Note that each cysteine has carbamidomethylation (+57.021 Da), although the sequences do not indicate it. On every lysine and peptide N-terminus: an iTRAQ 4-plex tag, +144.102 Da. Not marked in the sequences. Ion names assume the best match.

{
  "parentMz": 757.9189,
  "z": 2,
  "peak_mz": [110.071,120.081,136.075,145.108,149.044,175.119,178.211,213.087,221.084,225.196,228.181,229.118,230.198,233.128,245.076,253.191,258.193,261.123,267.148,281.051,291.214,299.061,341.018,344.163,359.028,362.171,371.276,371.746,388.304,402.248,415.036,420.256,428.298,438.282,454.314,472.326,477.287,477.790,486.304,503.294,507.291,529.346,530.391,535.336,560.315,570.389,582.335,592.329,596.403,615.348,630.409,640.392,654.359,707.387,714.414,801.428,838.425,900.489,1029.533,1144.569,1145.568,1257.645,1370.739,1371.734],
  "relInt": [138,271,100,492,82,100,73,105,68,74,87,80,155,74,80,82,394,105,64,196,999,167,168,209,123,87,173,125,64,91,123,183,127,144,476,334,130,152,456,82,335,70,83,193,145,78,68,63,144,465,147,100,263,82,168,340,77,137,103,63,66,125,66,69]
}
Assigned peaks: [(120.081, "Imm-F"), (145.108, "intact tag"), (229.118, "internal LD"), (230.198, "a1"), (245.076, "internal DE"), (258.193, "b1"), (291.214, "y1"), (371.276, "b2"), (402.248, "y2-H2O"), (420.256, "y2"), (486.304, "b3"), (507.291, "y3"), (615.348, "b4"), (654.359, "y4"), (714.414, "b5"), (801.428, "y5"), (900.489, "y6"), (1029.533, "y7"), (1144.569, "y8"), (1145.568, "y8+i"), (1257.645, "y9")]
Peptide call: LLDEVFFSEK
Certainty: 99%
Molecular formula: C66[13C]6H111N13[15N]2O20 | Calculated mass: 1513.8272 Da | Share of listed intensity explained: 51% | Backbone bonds with an ion: 9 of 9 | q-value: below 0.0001 | Source protein: Proteasome subunit alpha type-4 (Psma4, Q9R1P0) | Protein positions: 55-64 | Species: Mus musculus | Neutral mass: 1513.823 Da | Order not shown by the fragments: none

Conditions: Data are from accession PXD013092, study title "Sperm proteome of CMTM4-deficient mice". Organism of origin: Mus musculus. Sample details: material: sperm; itraq mix: Cmtm4 knockout and wild type. Digestion enzyme: trypsin. The mass spectrometer was Q Exactive.